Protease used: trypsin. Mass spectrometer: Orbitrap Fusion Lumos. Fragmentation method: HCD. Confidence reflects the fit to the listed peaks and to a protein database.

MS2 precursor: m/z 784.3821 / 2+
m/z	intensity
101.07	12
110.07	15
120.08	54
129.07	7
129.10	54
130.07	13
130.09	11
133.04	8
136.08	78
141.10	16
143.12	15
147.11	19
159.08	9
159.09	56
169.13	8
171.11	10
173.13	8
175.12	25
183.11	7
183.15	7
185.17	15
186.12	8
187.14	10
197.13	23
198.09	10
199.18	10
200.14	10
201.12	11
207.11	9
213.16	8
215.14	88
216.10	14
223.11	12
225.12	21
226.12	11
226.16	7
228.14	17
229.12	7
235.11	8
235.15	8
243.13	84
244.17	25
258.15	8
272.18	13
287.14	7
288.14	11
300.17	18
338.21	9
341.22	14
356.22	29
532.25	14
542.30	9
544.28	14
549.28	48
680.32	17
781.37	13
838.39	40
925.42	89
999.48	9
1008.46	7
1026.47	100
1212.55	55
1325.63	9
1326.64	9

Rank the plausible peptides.
EIIWTSGTMPNYR
How sure: confident, 99%
Other contenders: -

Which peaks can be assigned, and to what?
175.12  y(1)
549.28  y(4)
680.32  y(5)
781.37  y(6)
838.39  y(7)
925.42  y(8)
1026.47  y(9)
1212.55  y(10)
1325.63  y(11)
243.13  b(2)
356.22  b(3)
542.30  b(4)
532.25  y(4)-NH3
1008.46  y(9)-H2O
225.12  b(2)-H2O
338.21  b(3)-H2O
215.14  a(2)
159.08  int GT
272.18  int IW-CO
288.14  int WT
300.17  int IW
136.08  Y immonium
159.09  W immonium
1326.64  y(11) 13C

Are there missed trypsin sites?
None present.

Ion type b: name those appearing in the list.
b2, b3 and b4.

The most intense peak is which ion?
For m/z 1026.47, the assignment is y(9): the last 9 residues (TSGTMPNYR), charge 1+.

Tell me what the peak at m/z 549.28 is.
m/z 549.28 is assigned as y(4), that is, the last 4 residues (PNYR), charge 1+.